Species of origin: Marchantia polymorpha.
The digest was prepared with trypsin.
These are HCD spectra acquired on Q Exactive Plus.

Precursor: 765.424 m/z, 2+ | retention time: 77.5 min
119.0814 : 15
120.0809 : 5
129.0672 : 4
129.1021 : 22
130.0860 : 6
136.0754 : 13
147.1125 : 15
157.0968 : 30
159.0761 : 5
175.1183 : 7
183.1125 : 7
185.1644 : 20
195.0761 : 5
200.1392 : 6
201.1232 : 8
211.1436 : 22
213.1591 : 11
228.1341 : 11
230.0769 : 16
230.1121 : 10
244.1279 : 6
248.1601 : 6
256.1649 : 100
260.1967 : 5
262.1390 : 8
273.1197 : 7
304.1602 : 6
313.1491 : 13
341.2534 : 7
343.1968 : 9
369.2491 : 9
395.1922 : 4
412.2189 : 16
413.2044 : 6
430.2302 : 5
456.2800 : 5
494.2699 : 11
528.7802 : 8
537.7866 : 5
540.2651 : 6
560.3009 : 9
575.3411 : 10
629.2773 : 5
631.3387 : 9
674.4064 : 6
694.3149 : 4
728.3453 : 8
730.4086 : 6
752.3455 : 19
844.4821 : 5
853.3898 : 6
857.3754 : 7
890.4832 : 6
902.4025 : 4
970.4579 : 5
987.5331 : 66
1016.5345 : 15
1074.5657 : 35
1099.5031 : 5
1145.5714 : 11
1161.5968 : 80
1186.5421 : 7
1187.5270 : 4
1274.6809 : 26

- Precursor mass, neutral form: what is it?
  With 1.00728 as the proton mass, (m/z − 1.00728) × 2 = 1528.833 Da.

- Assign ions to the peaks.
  {"y1": 147.1125, "y2": 260.1967, "y5": 575.3411, "y6": 674.4064, "y8": 890.4832, "y9": 987.5331, "y9++": 494.2699, "y10": 1074.5657, "y10++": 537.7866, "y11": 1161.5968, "y12": 1274.6809, "b2": 157.0968, "b3": 256.1649, "b4": 369.2491, "b5": 456.2800, "y1-NH3": 130.0860, "y3-H2O": 341.2534, "y10-H2O++": 528.7802, "a2": 129.1021, "internal-IS-H2O": 183.1125, "internal-VI-CO": 185.1644, "internal-IS": 201.1232, "internal-VI": 213.1591, "internal-PSEV": 413.2044, "internal-PSEVSE": 629.2773}

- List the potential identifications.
  1. GVVISSPSEVSEVIK (confidence 0.99)

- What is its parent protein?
  Succinate--CoA ligase [ADP-forming] subunit beta, mitochondrial (AXG93_1923s1180, A0A176VDU7), residues 64 to 78 (other genes whose proteins hold it: 1).